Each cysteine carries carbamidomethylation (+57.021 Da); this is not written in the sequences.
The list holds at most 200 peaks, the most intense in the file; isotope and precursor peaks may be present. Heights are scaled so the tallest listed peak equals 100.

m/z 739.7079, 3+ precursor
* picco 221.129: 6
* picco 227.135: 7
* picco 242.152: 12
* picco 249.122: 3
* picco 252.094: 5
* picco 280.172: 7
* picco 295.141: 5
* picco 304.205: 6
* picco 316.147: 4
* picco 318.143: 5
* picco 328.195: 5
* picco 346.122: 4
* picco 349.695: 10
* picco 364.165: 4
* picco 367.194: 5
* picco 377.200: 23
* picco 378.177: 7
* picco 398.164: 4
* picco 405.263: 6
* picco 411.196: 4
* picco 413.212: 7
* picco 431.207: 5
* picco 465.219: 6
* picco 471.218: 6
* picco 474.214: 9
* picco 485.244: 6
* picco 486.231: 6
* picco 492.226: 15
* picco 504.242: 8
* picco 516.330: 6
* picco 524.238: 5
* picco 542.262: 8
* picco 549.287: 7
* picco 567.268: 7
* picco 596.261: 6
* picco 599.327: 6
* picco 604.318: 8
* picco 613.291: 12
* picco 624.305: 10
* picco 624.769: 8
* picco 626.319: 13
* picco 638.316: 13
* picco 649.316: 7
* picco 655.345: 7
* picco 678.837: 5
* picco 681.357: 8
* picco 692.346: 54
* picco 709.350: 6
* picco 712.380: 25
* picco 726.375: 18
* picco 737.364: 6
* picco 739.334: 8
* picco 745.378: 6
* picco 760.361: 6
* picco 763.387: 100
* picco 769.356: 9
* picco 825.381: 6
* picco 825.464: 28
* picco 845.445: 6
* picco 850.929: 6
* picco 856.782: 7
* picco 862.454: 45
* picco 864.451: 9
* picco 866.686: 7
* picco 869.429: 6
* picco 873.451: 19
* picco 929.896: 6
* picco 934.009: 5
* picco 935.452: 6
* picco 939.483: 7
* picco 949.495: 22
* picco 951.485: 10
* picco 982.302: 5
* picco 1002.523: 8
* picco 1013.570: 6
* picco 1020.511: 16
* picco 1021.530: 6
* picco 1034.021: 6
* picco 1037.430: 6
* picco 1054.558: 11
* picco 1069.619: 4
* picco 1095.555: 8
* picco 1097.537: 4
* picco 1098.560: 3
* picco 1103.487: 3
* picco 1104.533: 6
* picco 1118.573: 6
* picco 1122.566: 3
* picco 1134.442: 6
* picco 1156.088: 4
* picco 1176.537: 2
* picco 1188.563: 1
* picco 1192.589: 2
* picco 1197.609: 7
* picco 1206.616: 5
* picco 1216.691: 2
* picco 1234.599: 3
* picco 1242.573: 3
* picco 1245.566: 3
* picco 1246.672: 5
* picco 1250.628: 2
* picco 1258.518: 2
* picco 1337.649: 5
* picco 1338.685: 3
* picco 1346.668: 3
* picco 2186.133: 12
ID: AGLQNELFFTFSVASIDTEK [very strong, 99%]
Molecular formula: C101H153N23O33
Explained intensity: 44%
Backbone bonds with an ion: 11 of 19
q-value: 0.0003
Protein: Zona pellucida-binding protein 1 (Zpbp, Q62522)
Position in protein: 223-242
Marked peaks: internal FT-CO 221.13; b3 242.15; internal FT 249.12; y3 377.20; internal GLQN 413.21; y4-H2O 474.21; y4 492.23; b6-NH3 596.26; b6 613.29; y6 692.35; b7-NH3 709.35; b7 726.38; y13-H2O++ 737.36; y7-H2O 745.38; y7 763.39; y8 862.45; b8 873.45; y9 949.50; b9-H2O 1002.52; b9 1020.51; b10-NH3 1104.53; y11 1197.61; b11-H2O 1250.63; b12-H2O 1337.65

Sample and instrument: The biological material was derived from Mus musculus. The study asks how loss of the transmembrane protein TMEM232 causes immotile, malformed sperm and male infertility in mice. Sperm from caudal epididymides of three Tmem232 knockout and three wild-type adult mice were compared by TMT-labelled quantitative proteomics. Recorded for this sample: material: sperm from caudal epididymis; time: 8 weeks old; multiplexed genotypes: Tmem232 knockout and wild type. Digestion: trypsin. Instrument: timsTOF Pro. Fragment peaks have been charge-reduced to 1+ wherever their charge could be determined.